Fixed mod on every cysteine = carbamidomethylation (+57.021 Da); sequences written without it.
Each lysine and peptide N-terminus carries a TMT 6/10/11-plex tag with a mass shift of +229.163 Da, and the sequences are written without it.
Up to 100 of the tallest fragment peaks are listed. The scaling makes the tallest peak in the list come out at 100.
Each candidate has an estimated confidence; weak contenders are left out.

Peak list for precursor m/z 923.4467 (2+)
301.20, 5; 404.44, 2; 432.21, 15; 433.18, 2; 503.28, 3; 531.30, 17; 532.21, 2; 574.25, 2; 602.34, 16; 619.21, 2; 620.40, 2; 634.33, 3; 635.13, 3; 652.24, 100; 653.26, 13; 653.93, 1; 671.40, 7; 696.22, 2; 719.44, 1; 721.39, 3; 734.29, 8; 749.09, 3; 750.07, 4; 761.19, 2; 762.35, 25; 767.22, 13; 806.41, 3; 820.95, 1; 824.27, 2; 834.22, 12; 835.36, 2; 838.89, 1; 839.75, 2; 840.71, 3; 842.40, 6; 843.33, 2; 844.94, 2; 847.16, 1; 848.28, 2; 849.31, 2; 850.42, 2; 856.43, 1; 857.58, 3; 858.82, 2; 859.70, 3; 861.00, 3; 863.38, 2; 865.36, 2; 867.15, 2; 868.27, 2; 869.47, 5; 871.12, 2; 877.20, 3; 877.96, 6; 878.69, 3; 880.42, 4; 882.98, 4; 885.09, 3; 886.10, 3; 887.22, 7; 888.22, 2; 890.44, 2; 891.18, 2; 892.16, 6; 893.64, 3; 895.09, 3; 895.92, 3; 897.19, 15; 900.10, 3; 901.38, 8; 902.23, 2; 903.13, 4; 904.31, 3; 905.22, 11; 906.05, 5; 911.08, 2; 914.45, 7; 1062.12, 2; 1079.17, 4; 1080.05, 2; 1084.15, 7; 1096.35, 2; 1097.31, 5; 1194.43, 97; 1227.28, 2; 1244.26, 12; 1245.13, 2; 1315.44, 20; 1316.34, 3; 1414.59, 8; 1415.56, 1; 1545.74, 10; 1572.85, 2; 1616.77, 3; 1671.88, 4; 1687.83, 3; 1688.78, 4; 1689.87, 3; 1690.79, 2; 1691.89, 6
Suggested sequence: AMVACYPGN[Deamidated]GTGYVR
Chance of being right: 99%
PTMs: deamidation on N9 | Molecular formula: C77[13C]4H125N20[15N]O24S2 | Calculated monoisotopic mass: 1844.8752 Da | Mass error: +2.0 ppm | Intensity explained: 63% | Bond coverage: 8 of 14 | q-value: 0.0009
Peak annotations: 652.24 y6, 1194.43 b9, 762.35 b5, 1315.44 y12, 531.30 b3, 602.34 b4, 897.19 a6, 432.21 b2, 653.26 y6 isotope, 767.22 y7, 1244.26 y11, 1545.74 y14, 1414.59 y13, 734.29 a5, 914.45 parent-H2O++, 301.20 b1, 1671.88 b14, 503.28 a3, 1316.34 y12 isotope, 634.33 y6-H2O, 806.41 y8-H2O, 1245.13 y11 isotope, 433.18 b2 isotope, 574.25 a4, 532.21 b3 isotope, 1415.56 y13 isotope

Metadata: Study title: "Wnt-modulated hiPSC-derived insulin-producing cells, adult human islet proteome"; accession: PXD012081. Sample source (organism): Homo sapiens. Cells and islets lysed, FASP digestion, TMT 11-plex labelling, offline basic pH reversed-phase fractionation into 12 fractions; nanoLC (Accucore C18, 2.5 h gradient) on Orbitrap Fusion with multi-notch SPS-MS3 quantification. Experimental condition: run type: fraction series; material: hiPSC-derived pancreatic endocrine cells and adult pancreatic islets (mixed in TMT pool); extract: basic pH reversed-phase peptide fraction. Digestion was done with trypsin. Data were collected with CID fragmentation on Orbitrap Fusion. Fragment m/z values are accurate only to about 0.5.